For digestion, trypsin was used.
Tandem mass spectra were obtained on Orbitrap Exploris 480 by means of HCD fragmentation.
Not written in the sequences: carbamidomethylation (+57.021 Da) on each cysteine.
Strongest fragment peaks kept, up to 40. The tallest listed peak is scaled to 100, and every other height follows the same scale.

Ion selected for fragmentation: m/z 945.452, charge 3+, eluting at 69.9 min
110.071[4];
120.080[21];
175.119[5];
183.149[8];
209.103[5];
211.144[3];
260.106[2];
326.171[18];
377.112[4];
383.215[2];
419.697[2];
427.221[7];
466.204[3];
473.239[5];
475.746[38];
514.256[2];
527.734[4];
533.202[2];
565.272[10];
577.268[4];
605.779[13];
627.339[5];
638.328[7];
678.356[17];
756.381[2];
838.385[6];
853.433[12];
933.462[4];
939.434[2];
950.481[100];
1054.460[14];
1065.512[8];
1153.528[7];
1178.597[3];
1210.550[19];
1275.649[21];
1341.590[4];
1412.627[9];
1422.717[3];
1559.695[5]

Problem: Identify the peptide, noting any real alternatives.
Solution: HAGAEVICTDVGMAFPLDPPELMAHR (high, 99%)

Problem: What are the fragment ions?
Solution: imm H = 110.071, imm F = 120.080, y1 = 175.119, internal-PL-CO = 183.149, b2 = 209.103, internal-PL = 211.144, internal-GMA = 260.106, internal-PLD = 326.171, internal-CTD = 377.112, y3 = 383.215, b8²⁺ = 419.697, y7²⁺ = 427.221, b5 = 466.204, internal-FPLD = 473.239, y8²⁺ = 475.746, y4 = 514.256, b10²⁺ = 527.734, b6 = 565.272, b11²⁺ = 577.268, b12²⁺ = 605.779, y5 = 627.339, y11²⁺ = 638.328, b7 = 678.356, y6 = 756.381, b8 = 838.385, y7 = 853.433, y8-NH3 = 933.462, b9 = 939.434, y8 = 950.481, b10 = 1054.460, y9 = 1065.512, b11 = 1153.528, y10 = 1178.597, b12 = 1210.550, y11 = 1275.649, b13 = 1341.590, b14 = 1412.627, y12 = 1422.717, b15 = 1559.695

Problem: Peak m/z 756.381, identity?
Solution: m/z 756.381 is y6: the last 6 residues (ELMAHR), charge 1+.

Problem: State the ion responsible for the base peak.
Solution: The peak at m/z 950.481 comes from y8, that is, the last 8 residues (PPELMAHR), charge 1+.